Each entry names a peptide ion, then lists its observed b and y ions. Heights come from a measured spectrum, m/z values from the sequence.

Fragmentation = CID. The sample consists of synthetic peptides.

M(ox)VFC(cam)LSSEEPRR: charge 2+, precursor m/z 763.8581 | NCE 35
247.11 (4) b2
331.22 (10) y2
387.20 (16) y6^2
394.18 (15) b3
428.27 (100) y3
487.26 (21) y8^2
554.21 (12) b4
557.32 (69) y4
567.27 (15) y9^2
640.81 (30) y10^2
667.29 (22) b5
676.80 (13) b11^2
686.36 (33) y5
690.34 (52) y11^2
773.39 (7) y6
841.36 (16) b7
860.42 (18) y7
970.40 (10) b8
973.51 (14) y8
1099.44 (31) b9
1133.54 (4) y9
1196.50 (3) b10
1280.61 (6) y10
1352.60 (13) b11
1379.67 (14) y11

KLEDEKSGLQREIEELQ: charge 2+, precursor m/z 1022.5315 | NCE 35
371.23 (1) b3
389.20 (1) y3
444.23 (1) b8^2
486.26 (4) b4
518.25 (3) y4
579.31 (1) y9^2
615.30 (4) b5
631.33 (2) y5
651.34 (1) y11^2
707.37 (2) b12^2
715.39 (4) y12^2
743.39 (6) b6
760.37 (4) y6
763.91 (8) b13^2
828.43 (12) b14^2
830.43 (6) b7
837.42 (4) y14^2
887.45 (5) b8
892.95 (21) b15^2
916.47 (5) y7
949.50 (100) b16^2
958.48 (32) y16^2
1000.53 (26) b9
1044.53 (2) y8
1128.59 (2) b10
1157.62 (3) y9
1214.64 (5) y10
1284.69 (4) b11
1301.67 (6) y11
1413.73 (4) b12
1429.76 (3) y12
1526.82 (4) b13
1558.81 (6) y13
1655.86 (2) b14
1673.83 (1) y14
1784.90 (1) b15
1802.88 (1) y15
1897.99 (2) b16
1915.96 (1) y16

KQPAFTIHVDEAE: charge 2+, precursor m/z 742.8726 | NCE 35
219.10 (1) y2
257.16 (5) b2
337.19 (1) b6^2
348.14 (1) y3
350.15 (1) y6^2
354.21 (1) b3
425.25 (3) b4
457.22 (20) y8^2
462.26 (5) b8^2
463.17 (5) y4
511.79 (5) b9^2
530.75 (2) y9^2
562.24 (6) y5
566.27 (1) y10^2
569.31 (14) b10^2
572.32 (9) b5
614.80 (4) y11^2
633.83 (31) b11^2
669.35 (100) b12^2
673.37 (4) b6
678.83 (11) y12^2
699.29 (30) y6
786.45 (18) b7
812.38 (6) y7
913.43 (18) y8
923.51 (12) b8
1022.58 (18) b9
1060.49 (7) y9
1131.53 (2) y10
1137.61 (8) b10
1228.58 (92) y11
1266.65 (1) b11
1337.68 (1) b12
1356.64 (6) y12

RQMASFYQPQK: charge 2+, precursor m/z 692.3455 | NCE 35
275.17 (1) y2
285.17 (2) b2
372.22 (33) y3
416.21 (1) b3
442.71 (2) b7^2
449.23 (1) y7^2
487.24 (2) b4
500.28 (1) y4
506.74 (1) b8^2
550.27 (1) y9^2
555.26 (1) b9^2
574.28 (3) b5
619.29 (1) b10^2
663.35 (3) y5
721.35 (10) b6
810.41 (2) y6
884.41 (14) b7
897.45 (2) y7
968.48 (2) y8
1012.47 (100) b8
1099.52 (1) y9
1109.52 (1) b9
1227.58 (3) y10
1237.58 (8) b10

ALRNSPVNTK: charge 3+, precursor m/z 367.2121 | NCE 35
147.11 (6) y1
171.12 (1) b3^2
181.61 (1) y3^2
185.13 (10) b2
228.14 (2) b4^2
231.14 (1) y4^2
248.16 (7) y2
271.66 (48) b5^2
279.67 (100) y5^2
320.18 (21) b6^2
323.18 (13) y6^2
341.23 (3) b3
362.20 (26) y3
380.20 (1) y7^2
426.74 (2) b8^2
455.27 (17) b4
458.25 (65) y8^2
461.27 (36) y4
477.26 (4) b9^2
514.80 (14) y9^2
542.30 (30) b5
558.32 (76) y5
639.36 (1) b6
645.36 (1) y6
738.43 (1) b7
759.40 (1) y7

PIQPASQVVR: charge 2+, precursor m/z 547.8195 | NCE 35
175.12 (2) y1
211.14 (10) b2
274.19 (3) y2
294.68 (1) y5^2
330.20 (1) y6^2
339.20 (40) b3
373.26 (3) y3
378.72 (1) y7^2
436.26 (1) b4
442.75 (8) y8^2
499.29 (1) y9^2
501.31 (2) y4
507.29 (2) b5
588.35 (3) y5
594.32 (3) b6
659.38 (2) y6
722.38 (1) b7
756.44 (100) y7
821.45 (1) b8
884.49 (25) y8
920.52 (2) b9
997.58 (1) y9

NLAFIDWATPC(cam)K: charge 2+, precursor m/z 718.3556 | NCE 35
228.13 (10) b2
299.17 (17) b3
307.14 (6) y2
381.68 (1) y6^2
404.20 (68) y3
439.20 (1) y7^2
446.24 (15) b4
495.74 (1) y8^2
505.24 (100) y4
559.32 (15) b5
569.27 (2) y9^2
576.28 (12) y5
604.79 (5) y10^2
674.35 (7) b6
762.36 (12) y6
860.43 (6) b7
877.39 (38) y7
931.47 (71) b8
990.47 (35) y8
1032.51 (64) b9
1129.57 (1) b10
1137.54 (46) y9
1208.58 (33) y10
1289.60 (5) b11
1321.66 (1) y11

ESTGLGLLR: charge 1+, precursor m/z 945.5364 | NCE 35
288.20 (1) y2
375.15 (1) b4
401.29 (1) y3
458.31 (4) y4
488.24 (3) b5
545.26 (2) b6
571.39 (4) y5
628.41 (9) y6
658.34 (3) b7
729.46 (6) y7
771.42 (2) b8
816.49 (100) y8

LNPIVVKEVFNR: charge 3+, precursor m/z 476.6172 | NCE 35
145.08 (1) y2^2
175.12 (1) y1
218.62 (1) y3^2
228.13 (10) b2
268.15 (1) y4^2
289.16 (1) y2
325.19 (1) b3
332.67 (1) y5^2
382.76 (1) b7^2
396.72 (1) y6^2
436.23 (1) y3
438.27 (1) b4
446.26 (1) y7^2
447.28 (1) b8^2
495.79 (2) y8^2
496.81 (1) b9^2
535.30 (1) y4
537.34 (1) b5
552.33 (1) y9^2
570.34 (1) b10^2
600.86 (100) y10^2
627.37 (1) b11^2
636.41 (1) b6
657.88 (4) y11^2
664.34 (1) y5
764.50 (1) b7
792.44 (1) y6
893.55 (1) b8
990.57 (1) y8
992.61 (1) b9